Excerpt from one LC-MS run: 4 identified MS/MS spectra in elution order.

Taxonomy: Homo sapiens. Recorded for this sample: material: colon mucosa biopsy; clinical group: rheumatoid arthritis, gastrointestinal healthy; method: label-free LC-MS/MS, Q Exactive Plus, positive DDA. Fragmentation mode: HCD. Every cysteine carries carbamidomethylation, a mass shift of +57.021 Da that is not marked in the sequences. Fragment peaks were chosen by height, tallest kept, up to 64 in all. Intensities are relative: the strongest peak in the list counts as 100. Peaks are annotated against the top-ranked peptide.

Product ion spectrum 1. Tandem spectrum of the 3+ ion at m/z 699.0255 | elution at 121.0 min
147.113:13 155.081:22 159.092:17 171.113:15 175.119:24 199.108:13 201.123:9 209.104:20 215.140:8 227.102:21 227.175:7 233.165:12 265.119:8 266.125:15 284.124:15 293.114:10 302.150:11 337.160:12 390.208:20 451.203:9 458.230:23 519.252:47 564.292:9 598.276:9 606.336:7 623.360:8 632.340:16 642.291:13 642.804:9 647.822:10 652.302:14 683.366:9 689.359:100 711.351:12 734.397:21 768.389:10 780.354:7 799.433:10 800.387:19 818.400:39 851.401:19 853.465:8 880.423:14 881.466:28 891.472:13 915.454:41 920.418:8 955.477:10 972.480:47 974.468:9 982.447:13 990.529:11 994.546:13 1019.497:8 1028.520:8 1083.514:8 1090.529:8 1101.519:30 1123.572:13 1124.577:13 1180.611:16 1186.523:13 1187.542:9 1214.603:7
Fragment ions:
mz,ion
175.119,y1 +R
390.208,y3 +NT
519.252,y4 +E
632.340,y5 +I
689.359,y6 +G
818.400,y7 +E
915.454,y8 +P
458.230,y8^2+
972.480,y9 +G
1101.519,y10 +E
1214.603,y11 +L
171.113,b2 +GI
606.336,b6
734.397,b7 +Q
881.466,b8 +F
994.546,b9 +L
1180.611,b11 +EG
800.387,y7-H2O
1083.514,y10-H2O
853.465,a8
155.081,int(GP)
199.108,int(PE-CO)
227.102,int(PE)
227.175,int(IL)
266.125,int(QH)
284.124,int(EGP)
451.203,int(GQHQ)
Candidate peptides: {"GILGQHQFLEGPEGIENTR": "99%"}
Bond coverage: 13 of 18

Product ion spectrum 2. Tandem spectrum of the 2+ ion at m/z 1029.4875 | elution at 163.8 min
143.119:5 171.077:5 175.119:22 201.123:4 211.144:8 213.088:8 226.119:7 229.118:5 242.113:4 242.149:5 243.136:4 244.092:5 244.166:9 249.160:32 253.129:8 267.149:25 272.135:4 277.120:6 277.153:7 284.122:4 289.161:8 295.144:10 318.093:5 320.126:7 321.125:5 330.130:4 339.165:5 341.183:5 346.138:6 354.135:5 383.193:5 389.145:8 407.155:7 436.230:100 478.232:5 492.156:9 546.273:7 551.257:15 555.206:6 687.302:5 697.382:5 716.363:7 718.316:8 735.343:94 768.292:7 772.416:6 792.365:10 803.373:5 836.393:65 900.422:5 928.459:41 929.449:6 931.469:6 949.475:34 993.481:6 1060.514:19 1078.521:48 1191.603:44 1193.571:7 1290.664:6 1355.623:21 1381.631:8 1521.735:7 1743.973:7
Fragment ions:
mz,ion
175.119,y1 +R
289.161,y2 +N
436.230,y3 +F
551.257,y4 +N(deam)
735.343,y6 +PS
836.393,y7 +T
949.475,y8 +L
1078.521,y9 +E
1191.603,y10 +I
1290.664,y11 +V
277.153,b2 +LY
768.292,b7
272.135,y2-NH3
718.316,y6-NH3
931.469,y8-H2O
1060.514,y9-H2O
249.160,a2
243.136,int(IE)
318.093,int(SDD)
330.130,int(DDV)
Candidate peptides: {"LYSSSDDVIELTPSN(deam)FNR": "99%"}
Bond coverage: 11 of 17

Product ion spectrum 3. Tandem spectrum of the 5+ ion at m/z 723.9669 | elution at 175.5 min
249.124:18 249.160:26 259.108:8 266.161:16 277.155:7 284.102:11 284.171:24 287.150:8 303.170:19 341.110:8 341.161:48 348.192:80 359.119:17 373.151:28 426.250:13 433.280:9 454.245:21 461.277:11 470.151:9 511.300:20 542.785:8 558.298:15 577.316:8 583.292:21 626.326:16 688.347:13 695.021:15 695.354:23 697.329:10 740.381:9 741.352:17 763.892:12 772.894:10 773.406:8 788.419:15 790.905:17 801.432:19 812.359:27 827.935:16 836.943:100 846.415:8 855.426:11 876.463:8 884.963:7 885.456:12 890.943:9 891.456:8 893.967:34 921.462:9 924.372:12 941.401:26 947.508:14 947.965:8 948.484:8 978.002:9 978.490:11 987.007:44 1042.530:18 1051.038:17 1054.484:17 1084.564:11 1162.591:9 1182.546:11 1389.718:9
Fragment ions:
mz,ion
284.171,y2 +HK
511.300,y4 +VQ
626.326,y5 +D
741.352,y6 +D
788.419,y13^2+
836.943,y14^2+ +P
558.298,y14^3+
893.967,y15^2+ +N
987.007,y16^2+ +W
1051.038,y17^2+ +Q
348.192,b3 +ALY
461.277,b4 +I
801.432,b7 +PGW
266.161,y2-H2O
827.935,y14-H2O^2+
884.963,y15-H2O^2+
885.456,y15-NH3^2+
978.002,y16-H2O^2+
978.490,y16-NH3^2+
1042.530,y17-NH3^2+
433.280,a4
249.160,int(LY-CO)
277.155,int(LY)
341.110,int(END-H2O)
341.161,int(PGW)
359.119,int(END)
454.245,int(IPGW)
583.292,int(PGWIE)
697.329,int(PGWIEN)
Candidate peptides: {"ALYIPGWIENDEIQWNPPRPEINKDDVQHK with an M+1 precursor": "85%", "ALYIPGWIEN(deam)DEIQWNPPRPEINKDDVQHK": "5%"}
Bond coverage: 12 of 29

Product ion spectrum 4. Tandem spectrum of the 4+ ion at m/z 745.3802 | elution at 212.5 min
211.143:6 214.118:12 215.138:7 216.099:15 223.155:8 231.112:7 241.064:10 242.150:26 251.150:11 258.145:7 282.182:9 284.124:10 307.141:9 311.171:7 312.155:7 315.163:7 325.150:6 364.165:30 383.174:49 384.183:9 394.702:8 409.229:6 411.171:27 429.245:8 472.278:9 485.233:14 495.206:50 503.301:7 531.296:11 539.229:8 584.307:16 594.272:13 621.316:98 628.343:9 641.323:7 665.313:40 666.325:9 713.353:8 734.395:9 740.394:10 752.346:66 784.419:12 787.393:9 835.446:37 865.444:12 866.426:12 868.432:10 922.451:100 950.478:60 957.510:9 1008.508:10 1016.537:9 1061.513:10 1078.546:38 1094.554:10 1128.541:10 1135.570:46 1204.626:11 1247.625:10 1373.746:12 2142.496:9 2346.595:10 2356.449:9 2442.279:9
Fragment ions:
mz,ion
307.141,y2 +CK
364.165,y3 +G
495.206,y4 +M
594.272,y5 +V
665.313,y6 +A
752.346,y7 +S
865.444,y8 +L
922.451,y9 +G
1078.546,y11 +GV
1135.570,y12 +G
1061.513,y11-NH3
214.118,int(GGV)
258.145,int(GLS)
Candidate peptides: {"(ac)-AINNAKVTPGSTCAVFGLGGVGLSAVMGCK": "85%"}
Bond coverage: 10 of 29